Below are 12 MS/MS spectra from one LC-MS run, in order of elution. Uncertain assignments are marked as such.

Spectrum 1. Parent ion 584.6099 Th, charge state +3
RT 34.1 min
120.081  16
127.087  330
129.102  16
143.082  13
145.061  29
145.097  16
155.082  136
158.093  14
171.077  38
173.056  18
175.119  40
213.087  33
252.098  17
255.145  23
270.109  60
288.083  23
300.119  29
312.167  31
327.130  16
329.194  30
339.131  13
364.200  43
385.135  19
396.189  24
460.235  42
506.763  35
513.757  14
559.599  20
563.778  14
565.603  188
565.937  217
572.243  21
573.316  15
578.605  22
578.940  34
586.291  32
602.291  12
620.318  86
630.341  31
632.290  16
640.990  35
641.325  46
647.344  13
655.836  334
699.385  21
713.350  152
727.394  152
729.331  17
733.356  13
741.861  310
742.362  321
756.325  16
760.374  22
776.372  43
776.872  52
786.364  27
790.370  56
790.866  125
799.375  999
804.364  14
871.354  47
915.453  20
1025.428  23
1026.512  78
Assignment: GPN(+0.98)GDAGRP(+15.99)GEPGLMGPR
Confidence: very likely
Monoisotopic mass: 1750.8057 Da; Mass error: +1.2 ppm; Matched intensity: 87%; Cleavages seen: 13 of 17; Protein match: Collagen alpha-2(I) chain (COL1A2, P08123); Measured neutral mass: 1750.808 Da
Fragment matches:
m/z 175.119: y1
m/z 329.194: y3
m/z 460.235: y4
m/z 573.316: y5
m/z 630.341: y6
m/z 727.394: y7
m/z 364.200: y7²⁺
m/z 1026.512: y10
m/z 513.757: y10²⁺
m/z 620.318: y12²⁺
m/z 655.836: y13²⁺
m/z 713.350: y14²⁺
m/z 741.861: y15²⁺
m/z 799.375: y16²⁺
m/z 565.603: y17³⁺
m/z 155.082: b2
m/z 270.109: b3
m/z 327.130: b4
m/z 1025.428: b11
m/z 158.093: y1-NH3
m/z 255.145: y2-NH3
m/z 312.167: y3-NH3
m/z 790.370: y16-H2O²⁺
m/z 790.866: y16-NH3²⁺
m/z 252.098: b3-H2O
m/z 127.087: a2
m/z 578.605: precursor-H2O³⁺
m/z 578.940: precursor-NH3³⁺
m/z 143.082: internal P(+15.99)G-CO
m/z 145.061: internal N(+0.98)G-CO
m/z 171.077: internal P(+15.99)G
m/z 173.056: internal N(+0.98)G
m/z 213.087: internal PN(+0.98)
m/z 288.083: internal N(+0.98)GD
m/z 300.119: internal P(+15.99)GE
m/z 385.135: internal PN(+0.98)GD
m/z 565.937: y17³⁺ isotope
m/z 742.362: y15²⁺ isotope

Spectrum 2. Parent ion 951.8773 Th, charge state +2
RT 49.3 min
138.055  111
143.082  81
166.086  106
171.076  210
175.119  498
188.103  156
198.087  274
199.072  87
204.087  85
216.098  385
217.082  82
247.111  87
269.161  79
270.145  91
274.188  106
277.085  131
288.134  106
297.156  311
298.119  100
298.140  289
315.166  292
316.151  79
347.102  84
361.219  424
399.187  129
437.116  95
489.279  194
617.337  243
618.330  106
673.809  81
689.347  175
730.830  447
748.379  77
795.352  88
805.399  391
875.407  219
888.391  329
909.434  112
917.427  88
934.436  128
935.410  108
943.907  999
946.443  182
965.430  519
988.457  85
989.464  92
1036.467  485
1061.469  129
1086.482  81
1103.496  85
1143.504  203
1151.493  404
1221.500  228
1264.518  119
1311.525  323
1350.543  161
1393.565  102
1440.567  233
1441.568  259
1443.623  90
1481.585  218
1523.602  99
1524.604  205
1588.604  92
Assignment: N(+0.98)TVM(+15.99)EC(+57.02)DAC(+57.02)GMQQSVR
Confidence: long shot
Other possibilities: NTVM(+15.99)EC(+57.02)DAC(+57.02)GMQQSVR isolated at M+1 [long shot]
Either deamidation, or the instrument picked a heavier isotope.
Measured neutral mass: 1901.740 Da
Fragment matches for the leading candidate:
m/z 175.119: y1
m/z 274.188: y2
m/z 361.219: y3
m/z 489.279: y4
m/z 617.337: y5
m/z 748.379: y6
m/z 805.399: y7
m/z 965.430: y8
m/z 1036.467: y9
m/z 1151.493: y10
m/z 1311.525: y11
m/z 1440.567: y12
m/z 217.082: b2
m/z 316.151: b3
m/z 1523.602: y13-CH4SO
m/z 199.072: b2-H2O
m/z 298.140: b3-H2O
m/z 399.187: b4-CH4SO
m/z 297.156: internal QSV-H2O
m/z 315.166: internal QSV
m/z 347.102: internal C(+57.02)DA
m/z 437.116: internal M(+15.99)EC(+57.02)
m/z 1441.568: y12 isotope

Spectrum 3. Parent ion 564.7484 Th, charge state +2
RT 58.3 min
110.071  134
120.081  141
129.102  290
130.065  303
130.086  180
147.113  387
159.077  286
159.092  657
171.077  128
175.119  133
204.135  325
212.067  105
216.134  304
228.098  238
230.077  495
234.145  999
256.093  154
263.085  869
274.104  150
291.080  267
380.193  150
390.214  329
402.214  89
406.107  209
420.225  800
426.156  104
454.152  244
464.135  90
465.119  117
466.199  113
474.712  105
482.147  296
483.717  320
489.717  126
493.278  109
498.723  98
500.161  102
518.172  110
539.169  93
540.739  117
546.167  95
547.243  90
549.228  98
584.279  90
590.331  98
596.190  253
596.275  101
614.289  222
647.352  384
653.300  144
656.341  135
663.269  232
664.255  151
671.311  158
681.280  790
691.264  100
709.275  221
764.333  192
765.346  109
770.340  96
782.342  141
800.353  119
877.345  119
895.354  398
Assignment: DNVEGGIWSK + an aluminium ion in place of three protons (+23.958 Da) (site open)
Confidence: very likely
Protein match: Target of Nesh-SH3 (ABI3BP, Q7Z7G0); Measured neutral mass: 1127.482 Da
Fragment matches:
m/z 147.113: y1
m/z 234.145: y2
m/z 420.225: y3
m/z 590.331: y5
m/z 647.352: y6
m/z 800.353: y7
m/z 230.077: b2
m/z 482.147: b4
m/z 539.169: b5
m/z 596.190: b6
m/z 709.275: b7
m/z 895.354: b8
m/z 129.102: y1-H2O
m/z 130.086: y1-NH3
m/z 216.134: y2-H2O
m/z 402.214: y3-H2O
m/z 782.342: y7-H2O
m/z 498.723: y9-NH3²⁺
m/z 212.067: b2-H2O
m/z 464.135: b4-H2O
m/z 465.119: b4-NH3
m/z 691.264: b7-H2O
m/z 877.345: b8-H2O
m/z 454.152: a4
m/z 681.280: a7
m/z 159.092: imm. W

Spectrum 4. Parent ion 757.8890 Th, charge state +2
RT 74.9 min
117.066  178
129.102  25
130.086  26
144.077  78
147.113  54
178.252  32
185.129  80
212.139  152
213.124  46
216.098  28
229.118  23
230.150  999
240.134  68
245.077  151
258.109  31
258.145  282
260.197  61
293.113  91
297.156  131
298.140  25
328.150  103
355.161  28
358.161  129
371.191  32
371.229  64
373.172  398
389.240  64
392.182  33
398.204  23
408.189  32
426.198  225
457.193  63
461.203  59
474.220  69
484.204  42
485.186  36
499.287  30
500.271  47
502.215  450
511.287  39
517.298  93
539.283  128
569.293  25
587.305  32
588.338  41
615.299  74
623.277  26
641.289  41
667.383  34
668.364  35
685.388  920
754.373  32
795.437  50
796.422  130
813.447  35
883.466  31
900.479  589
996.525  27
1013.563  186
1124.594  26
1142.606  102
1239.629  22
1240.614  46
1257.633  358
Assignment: (+57.02)-SLDEISQPAQELK
Confidence: toss-up
Measured neutral mass: 1513.763 Da
Fragment matches:
m/z 147.113: y1
m/z 260.197: y2
m/z 389.240: y3
m/z 517.298: y4
m/z 588.338: y5
m/z 685.388: y6
m/z 813.447: y7
m/z 900.479: y8
m/z 1013.563: y9
m/z 1142.606: y10
m/z 1257.633: y11
m/z 258.145: b2
m/z 373.172: b3
m/z 502.215: b4
m/z 615.299: b5
m/z 129.102: y1-H2O
m/z 130.086: y1-NH3
m/z 371.229: y3-H2O
m/z 499.287: y4-H2O
m/z 500.271: y4-NH3
m/z 667.383: y6-H2O
m/z 668.364: y6-NH3
m/z 795.437: y7-H2O
m/z 796.422: y7-NH3
m/z 1124.594: y10-H2O
m/z 1239.629: y11-H2O
m/z 1240.614: y11-NH3
m/z 240.134: b2-H2O
m/z 355.161: b3-H2O
m/z 484.204: b4-H2O
m/z 117.066: a1
m/z 230.150: a2
m/z 474.220: a4
m/z 587.305: a5
m/z 216.098: internal SQ
m/z 229.118: internal LD
m/z 245.077: internal DE
m/z 258.109: internal QE
m/z 297.156: internal QPA
m/z 358.161: internal LDE
m/z 371.191: internal QEL
m/z 426.198: internal PAQE
m/z 539.283: internal PAQEL

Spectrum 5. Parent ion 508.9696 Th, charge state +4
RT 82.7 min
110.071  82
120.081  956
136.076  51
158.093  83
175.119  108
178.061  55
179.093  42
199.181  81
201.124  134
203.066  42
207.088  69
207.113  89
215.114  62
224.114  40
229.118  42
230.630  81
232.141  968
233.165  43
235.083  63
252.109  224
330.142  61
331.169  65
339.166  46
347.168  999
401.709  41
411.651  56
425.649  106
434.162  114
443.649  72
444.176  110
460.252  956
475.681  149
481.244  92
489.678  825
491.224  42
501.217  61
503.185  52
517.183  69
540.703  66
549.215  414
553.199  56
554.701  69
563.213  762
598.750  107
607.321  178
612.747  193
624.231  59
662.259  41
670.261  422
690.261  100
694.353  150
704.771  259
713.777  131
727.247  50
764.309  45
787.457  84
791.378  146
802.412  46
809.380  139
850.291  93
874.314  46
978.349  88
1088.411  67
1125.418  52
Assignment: (+57.02)-GHGEDHC(+57.02)QFVDSFLDGR
Confidence: long shot
Other possibilities: GH(+57.02)GEDHC(+57.02)QFVDSFLDGR [long shot]
The doubt is over which residue is modified.
Measured neutral mass: 2031.849 Da
Fragment matches for the leading candidate:
m/z 175.119: y1
m/z 232.141: y2
m/z 347.168: y3
m/z 460.252: y4
m/z 230.630: y4²⁺
m/z 607.321: y5
m/z 694.353: y6
m/z 809.380: y7
m/z 252.109: b2
m/z 553.199: b5
m/z 690.261: b6
m/z 850.291: b7
m/z 425.649: b7²⁺
m/z 978.349: b8
m/z 489.678: b8²⁺
m/z 1125.418: b9
m/z 563.213: b9²⁺
m/z 612.747: b10²⁺
m/z 670.261: b11²⁺
m/z 713.777: b12²⁺
m/z 158.093: y1-NH3
m/z 215.114: y2-NH3
m/z 330.142: y3-NH3
m/z 339.166: y6-NH3²⁺
m/z 554.701: b9-NH3²⁺
m/z 704.771: b12-H2O²⁺
m/z 224.114: a2
m/z 201.124: internal LD-CO
m/z 203.066: internal DS
m/z 229.118: internal LD
m/z 110.071: imm. H
m/z 120.081: imm. F

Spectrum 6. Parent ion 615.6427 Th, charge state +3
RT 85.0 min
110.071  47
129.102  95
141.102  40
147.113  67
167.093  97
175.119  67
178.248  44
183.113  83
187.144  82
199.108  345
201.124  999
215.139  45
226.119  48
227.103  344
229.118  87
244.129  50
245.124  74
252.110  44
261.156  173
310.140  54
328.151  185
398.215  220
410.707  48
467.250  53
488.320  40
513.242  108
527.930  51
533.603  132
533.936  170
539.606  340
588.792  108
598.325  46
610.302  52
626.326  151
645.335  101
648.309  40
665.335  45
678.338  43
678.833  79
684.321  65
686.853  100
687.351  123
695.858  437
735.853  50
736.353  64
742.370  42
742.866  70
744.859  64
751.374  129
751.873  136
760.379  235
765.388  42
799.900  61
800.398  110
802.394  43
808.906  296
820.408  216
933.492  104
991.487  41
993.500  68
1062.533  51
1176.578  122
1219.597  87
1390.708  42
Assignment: DLPETLNELH(+57.02)LDHNK
Confidence: very likely
Monoisotopic mass: 1843.9064 Da; Mass error: -0.1 ppm; Matched intensity: 80%; Cleavages seen: 13 of 14; Protein match: Biglycan (BGN, P21810); Measured neutral mass: 1843.906 Da
Fragment matches:
m/z 147.113: y1
m/z 261.156: y2
m/z 398.215: y3
m/z 513.242: y4
m/z 626.326: y5
m/z 820.408: y6
m/z 410.707: y6²⁺
m/z 933.492: y7
m/z 467.250: y7²⁺
m/z 1062.533: y8
m/z 1176.578: y9
m/z 588.792: y9²⁺
m/z 645.335: y10²⁺
m/z 1390.708: y11
m/z 695.858: y11²⁺
m/z 760.379: y12²⁺
m/z 808.906: y13²⁺
m/z 539.606: y13³⁺
m/z 229.118: b2
m/z 1219.597: b10
m/z 610.302: b10²⁺
m/z 129.102: y1-H2O
m/z 244.129: y2-NH3
m/z 802.394: y6-H2O
m/z 686.853: y11-H2O²⁺
m/z 687.351: y11-NH3²⁺
m/z 751.374: y12-H2O²⁺
m/z 751.873: y12-NH3²⁺
m/z 799.900: y13-H2O²⁺
m/z 800.398: y13-NH3²⁺
m/z 201.124: a2
m/z 187.144: internal TL-CO
m/z 199.108: internal PE-CO
m/z 215.139: internal TL
m/z 227.103: internal PE
m/z 252.110: internal HN
m/z 310.140: internal PET-H2O
m/z 328.151: internal PET
m/z 684.321: internal PETLNE
m/z 110.071: imm. H

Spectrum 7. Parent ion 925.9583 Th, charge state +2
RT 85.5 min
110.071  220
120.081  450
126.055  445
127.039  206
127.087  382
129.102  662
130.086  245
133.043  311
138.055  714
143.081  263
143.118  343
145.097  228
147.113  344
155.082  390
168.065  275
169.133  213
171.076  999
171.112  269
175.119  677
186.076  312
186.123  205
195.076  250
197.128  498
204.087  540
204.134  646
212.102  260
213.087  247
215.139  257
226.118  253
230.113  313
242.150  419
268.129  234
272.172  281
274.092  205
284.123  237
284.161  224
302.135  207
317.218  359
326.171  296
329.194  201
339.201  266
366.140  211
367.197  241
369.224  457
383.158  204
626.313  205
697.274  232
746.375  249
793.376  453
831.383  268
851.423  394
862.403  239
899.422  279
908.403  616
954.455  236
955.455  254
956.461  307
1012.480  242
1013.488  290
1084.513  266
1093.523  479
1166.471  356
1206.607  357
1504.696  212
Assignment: LTEATQLGKDSMEELGK isolated at M+1
Confidence: likely
Other possibilities: LTEATQ(+0.98)LGKDSMEELGK [long shot]
Either deamidation, or the instrument picked a heavier isotope.
Protein match: Fibroblast growth factor-binding protein 2 (FGFBP2, Q9BYJ0); Measured neutral mass: 1849.902 Da (M+1 peak)
Fragment matches for the leading candidate:
m/z 147.113: y1
m/z 204.134: y2
m/z 317.218: y3
m/z 793.376: y7
m/z 908.403: y8
m/z 1093.523: y10
m/z 1206.607: y11
m/z 215.139: b2
m/z 129.102: y1-H2O
m/z 130.086: y1-NH3
m/z 186.123: y2-H2O
m/z 197.128: b2-H2O
m/z 326.171: b3-H2O
m/z 626.313: b6-H2O
m/z 284.123: internal TEA-H2O
m/z 302.135: internal TEA

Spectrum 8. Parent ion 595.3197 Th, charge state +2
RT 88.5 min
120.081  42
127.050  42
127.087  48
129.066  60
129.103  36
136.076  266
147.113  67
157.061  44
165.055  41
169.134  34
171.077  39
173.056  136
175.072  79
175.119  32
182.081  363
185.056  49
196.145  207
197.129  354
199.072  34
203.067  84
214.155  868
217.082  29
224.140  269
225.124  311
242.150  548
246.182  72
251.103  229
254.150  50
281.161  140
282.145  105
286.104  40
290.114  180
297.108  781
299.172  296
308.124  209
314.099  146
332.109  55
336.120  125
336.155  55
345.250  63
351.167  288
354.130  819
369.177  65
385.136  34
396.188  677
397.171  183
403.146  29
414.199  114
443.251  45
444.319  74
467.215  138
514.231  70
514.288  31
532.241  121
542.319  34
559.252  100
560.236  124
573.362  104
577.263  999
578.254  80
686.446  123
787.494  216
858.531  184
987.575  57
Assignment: DSEATLEVVVK
Confidence: very likely
Monoisotopic mass: 1188.6238 Da; Mass error: +0.9 ppm; Matched intensity: 13%; Cleavages seen: 9 of 10; Protein match: Aggrecan core protein (ACAN, P16112); Measured neutral mass: 1188.625 Da
Fragment matches:
m/z 147.113: y1
m/z 246.182: y2
m/z 345.250: y3
m/z 444.319: y4
m/z 573.362: y5
m/z 686.446: y6
m/z 787.494: y7
m/z 858.531: y8
m/z 987.575: y9
m/z 203.067: b2
m/z 332.109: b3
m/z 403.146: b4
m/z 129.103: y1-H2O
m/z 185.056: b2-H2O
m/z 314.099: b3-H2O
m/z 385.136: b4-H2O
m/z 175.072: a2

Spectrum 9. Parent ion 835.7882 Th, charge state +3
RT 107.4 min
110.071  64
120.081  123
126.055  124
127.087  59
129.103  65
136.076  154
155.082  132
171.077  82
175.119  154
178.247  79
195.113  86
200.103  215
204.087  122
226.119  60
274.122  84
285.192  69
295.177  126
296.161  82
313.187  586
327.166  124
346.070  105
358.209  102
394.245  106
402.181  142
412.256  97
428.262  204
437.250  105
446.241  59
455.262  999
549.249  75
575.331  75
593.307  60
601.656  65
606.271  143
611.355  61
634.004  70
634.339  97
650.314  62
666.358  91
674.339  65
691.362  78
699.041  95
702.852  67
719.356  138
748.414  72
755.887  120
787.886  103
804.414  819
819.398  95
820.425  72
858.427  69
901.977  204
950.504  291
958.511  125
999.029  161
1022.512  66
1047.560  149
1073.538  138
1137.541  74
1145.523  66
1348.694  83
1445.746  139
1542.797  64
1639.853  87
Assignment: QALVPPPPPGTPYELSLHGVPPGGK
Confidence: very likely
Monoisotopic mass: 2504.3427 Da; Mass error: +0.0 ppm; Matched intensity: 45%; Cleavages seen: 10 of 24; Protein match: Tenascin-X (TNXB, P22105); Measured neutral mass: 2504.343 Da
Fragment matches:
m/z 358.209: y4
m/z 455.262: y5
m/z 611.355: y7
m/z 748.414: y8
m/z 901.977: y18²⁺
m/z 950.504: y19²⁺
m/z 999.029: y20²⁺
m/z 1047.560: y21²⁺
m/z 200.103: b2
m/z 313.187: b3
m/z 412.256: b4
m/z 129.103: y1-H2O
m/z 295.177: b3-H2O
m/z 296.161: b3-NH3
m/z 394.245: b4-H2O
m/z 285.192: a3
m/z 127.087: internal PG-CO
m/z 155.082: internal PG
m/z 195.113: internal PP
m/z 446.241: internal PPPPG
m/z 110.071: imm. H
m/z 136.076: imm. Y

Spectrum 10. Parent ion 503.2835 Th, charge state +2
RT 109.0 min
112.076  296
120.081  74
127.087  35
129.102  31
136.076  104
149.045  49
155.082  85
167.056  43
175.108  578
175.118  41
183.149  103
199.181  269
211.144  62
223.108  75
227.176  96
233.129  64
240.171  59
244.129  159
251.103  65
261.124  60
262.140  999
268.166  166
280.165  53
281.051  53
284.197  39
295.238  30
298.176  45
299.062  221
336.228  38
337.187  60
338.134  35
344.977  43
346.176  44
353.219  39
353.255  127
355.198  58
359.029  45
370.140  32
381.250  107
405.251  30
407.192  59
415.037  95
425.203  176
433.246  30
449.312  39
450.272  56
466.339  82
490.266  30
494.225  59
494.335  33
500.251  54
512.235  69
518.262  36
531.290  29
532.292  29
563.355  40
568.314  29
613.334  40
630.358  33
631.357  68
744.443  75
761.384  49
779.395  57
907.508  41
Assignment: ILGPLSYSK(+27.99)
Confidence: very likely
Monoisotopic mass: 1004.5542 Da; Mass error: -1.8 ppm; Matched intensity: 66%; Cleavages seen: 7 of 8; Protein match: Lumican (LUM, P51884); Measured neutral mass: 1004.552 Da
Fragment matches:
m/z 175.108: y1
m/z 262.140: y2
m/z 425.203: y3
m/z 512.235: y4
m/z 779.395: y7
m/z 227.176: b2
m/z 284.197: b3
m/z 381.250: b4
m/z 494.335: b5
m/z 244.129: y2-H2O
m/z 407.192: y3-H2O
m/z 494.225: y4-H2O
m/z 761.384: y7-H2O
m/z 563.355: b6-H2O
m/z 199.181: a2
m/z 353.255: a4
m/z 466.339: a5
m/z 127.087: internal GP-CO
m/z 155.082: internal GP
m/z 183.149: internal PL-CO
m/z 211.144: internal PL
m/z 223.108: internal SY-CO
m/z 251.103: internal SY
m/z 268.166: internal LGP
m/z 280.165: internal PLS-H2O
m/z 298.176: internal PLS
m/z 338.134: internal SYS
m/z 355.198: internal GPLS
m/z 136.076: imm. Y

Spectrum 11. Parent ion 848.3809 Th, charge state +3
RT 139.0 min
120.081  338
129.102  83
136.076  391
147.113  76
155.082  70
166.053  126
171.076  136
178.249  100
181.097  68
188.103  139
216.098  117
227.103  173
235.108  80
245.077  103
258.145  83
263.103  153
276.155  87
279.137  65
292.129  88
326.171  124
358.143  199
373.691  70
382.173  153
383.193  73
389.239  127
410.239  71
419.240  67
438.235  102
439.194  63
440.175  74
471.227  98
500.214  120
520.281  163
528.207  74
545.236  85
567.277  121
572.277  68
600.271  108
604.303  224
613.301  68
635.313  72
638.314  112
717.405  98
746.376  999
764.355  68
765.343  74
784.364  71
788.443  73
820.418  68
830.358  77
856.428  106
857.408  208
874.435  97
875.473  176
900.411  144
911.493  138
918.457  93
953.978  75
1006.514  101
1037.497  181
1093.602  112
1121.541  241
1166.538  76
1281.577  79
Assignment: NTPSGPVEAFDFDEYQPEMLEK
Confidence: very likely
Monoisotopic mass: 2542.1210 Da; Mass error: -0.0 ppm; Matched intensity: 66%; Cleavages seen: 10 of 21; Protein match: Collagen alpha-3(VI) chain (COL6A3, P12111); Measured neutral mass: 2542.121 Da
Fragment matches:
m/z 147.113: y1
m/z 276.155: y2
m/z 389.239: y3
m/z 520.281: y4
m/z 746.376: y6
m/z 373.691: y6²⁺
m/z 874.435: y7
m/z 1037.497: y8
m/z 1166.538: y9
m/z 1281.577: y10
m/z 216.098: b2
m/z 129.102: y1-H2O
m/z 258.145: y2-H2O
m/z 856.428: y7-H2O
m/z 857.408: y7-NH3
m/z 382.173: b4-H2O
m/z 439.194: b5-H2O
m/z 440.175: b5-NH3
m/z 635.313: b7-H2O
m/z 764.355: b8-H2O
m/z 765.343: b8-NH3
m/z 188.103: a2
m/z 155.082: internal GP
m/z 227.103: internal PE
m/z 235.108: internal FD-CO
m/z 245.077: internal DE
m/z 263.103: internal FD
m/z 292.129: internal YQ
m/z 326.171: internal PVE
m/z 358.143: internal PEM
m/z 383.193: internal GPVE
m/z 438.235: internal PSGPV
m/z 471.227: internal PEML
m/z 567.277: internal PSGPVE
m/z 600.271: internal PEMLE
m/z 120.081: imm. F
m/z 136.076: imm. Y

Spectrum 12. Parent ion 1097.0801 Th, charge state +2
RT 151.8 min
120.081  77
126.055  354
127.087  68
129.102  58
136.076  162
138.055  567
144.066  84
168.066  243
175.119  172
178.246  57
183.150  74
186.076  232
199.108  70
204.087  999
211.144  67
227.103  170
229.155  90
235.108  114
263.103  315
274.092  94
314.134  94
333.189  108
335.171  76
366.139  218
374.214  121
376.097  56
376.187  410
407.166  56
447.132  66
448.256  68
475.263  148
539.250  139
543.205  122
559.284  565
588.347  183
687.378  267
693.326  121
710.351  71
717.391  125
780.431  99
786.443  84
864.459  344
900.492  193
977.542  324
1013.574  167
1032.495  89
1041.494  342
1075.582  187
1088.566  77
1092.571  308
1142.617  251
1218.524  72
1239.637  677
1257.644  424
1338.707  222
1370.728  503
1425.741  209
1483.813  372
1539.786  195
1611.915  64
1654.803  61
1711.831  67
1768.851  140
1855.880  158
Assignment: DFLYK(+43.01)IIDELNVKPEGTR
Confidence: very likely
Monoisotopic mass: 2192.1477 Da; Mass error: -1.0 ppm; Matched intensity: 44%; Cleavages seen: 14 of 17; Protein match: Collagen alpha-3(VI) chain (COL6A3, P12111); Measured neutral mass: 2192.146 Da
Fragment matches:
m/z 175.119: y1
m/z 333.189: y3
m/z 559.284: y5
m/z 687.378: y6
m/z 786.443: y7
m/z 900.492: y8
m/z 1013.574: y9
m/z 1142.617: y10
m/z 1257.644: y11
m/z 1370.728: y12
m/z 1483.813: y13
m/z 263.103: b2
m/z 376.187: b3
m/z 539.250: b4
m/z 710.351: b5
m/z 1239.637: y11-H2O
m/z 693.326: b5-NH3
m/z 235.108: a2
m/z 1088.566: precursor-NH3²⁺
m/z 199.108: internal PE-CO
m/z 227.103: internal PE
m/z 335.171: internal YK(+43.01)
m/z 448.256: internal LYK(+43.01)
m/z 120.081: imm. F
m/z 136.076: imm. Y

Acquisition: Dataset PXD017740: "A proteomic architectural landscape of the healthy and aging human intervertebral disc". Sample: Homo sapiens. The sample: material: intervertebral disc; extract: 4M guanidine hydrochloride extract, tryptic peptides; fraction: high pH reversed-phase fraction 2. Digestion of the proteins employed trypsin. Instrument used: Orbitrap Fusion Lumos. Fragmentation used: HCD.